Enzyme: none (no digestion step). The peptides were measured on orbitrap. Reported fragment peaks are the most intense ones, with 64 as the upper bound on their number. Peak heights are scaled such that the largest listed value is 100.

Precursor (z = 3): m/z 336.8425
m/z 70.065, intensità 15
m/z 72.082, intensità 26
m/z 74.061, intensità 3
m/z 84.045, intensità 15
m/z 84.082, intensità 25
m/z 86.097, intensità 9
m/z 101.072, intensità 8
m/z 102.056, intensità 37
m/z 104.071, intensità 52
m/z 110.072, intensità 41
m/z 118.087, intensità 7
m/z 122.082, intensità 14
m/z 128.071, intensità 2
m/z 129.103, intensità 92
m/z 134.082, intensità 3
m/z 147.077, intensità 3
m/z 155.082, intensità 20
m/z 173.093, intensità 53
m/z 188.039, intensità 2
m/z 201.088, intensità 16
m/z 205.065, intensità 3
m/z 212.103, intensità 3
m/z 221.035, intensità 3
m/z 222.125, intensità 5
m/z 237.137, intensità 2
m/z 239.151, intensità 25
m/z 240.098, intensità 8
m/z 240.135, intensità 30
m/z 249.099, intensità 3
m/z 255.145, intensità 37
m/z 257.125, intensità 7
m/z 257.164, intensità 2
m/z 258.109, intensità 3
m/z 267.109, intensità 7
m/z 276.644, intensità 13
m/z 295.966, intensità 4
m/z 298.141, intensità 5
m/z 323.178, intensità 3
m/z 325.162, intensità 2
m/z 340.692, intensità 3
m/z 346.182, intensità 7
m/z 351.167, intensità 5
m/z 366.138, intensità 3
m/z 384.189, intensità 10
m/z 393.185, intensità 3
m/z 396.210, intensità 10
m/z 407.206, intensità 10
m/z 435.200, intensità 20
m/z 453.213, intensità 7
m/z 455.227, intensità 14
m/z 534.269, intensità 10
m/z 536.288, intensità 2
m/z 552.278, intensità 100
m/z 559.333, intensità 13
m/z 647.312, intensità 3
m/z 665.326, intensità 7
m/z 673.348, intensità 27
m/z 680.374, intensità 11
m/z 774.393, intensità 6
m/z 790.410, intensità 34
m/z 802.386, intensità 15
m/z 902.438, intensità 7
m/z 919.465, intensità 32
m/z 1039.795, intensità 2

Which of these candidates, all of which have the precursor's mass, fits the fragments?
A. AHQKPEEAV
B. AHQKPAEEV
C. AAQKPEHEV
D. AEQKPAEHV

D: AEQKPAEHV. Matched b and y ions stand at 2 for A, 1 for B, 2 for C and 9 for D.

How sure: 0.99
Peak labels: imm(P) (70.065); imm(V) (72.082); imm(E-H2O) (84.045); imm(K-NH3) (84.082); imm(Q) (101.072); imm(E) (102.056); imm(H) (110.072); y1 (118.087); a2 (173.093); b2 (201.088); y2-H2O (237.137); internal EQ-H2O (240.098); internal EH-H2O (249.099); y2 (255.145); internal QK (257.164); internal EQ (258.109); internal EH (267.109); y5^2 (276.644); internal PAE (298.141); y6^2 (340.692); y3 (384.189); y7-NH3^2 (396.210); internal PAEH (435.200); y4 (455.227); y5-H2O (534.269); b5-H2O (536.288); y5 (552.278); y6 (680.374); y8-H2O (919.465)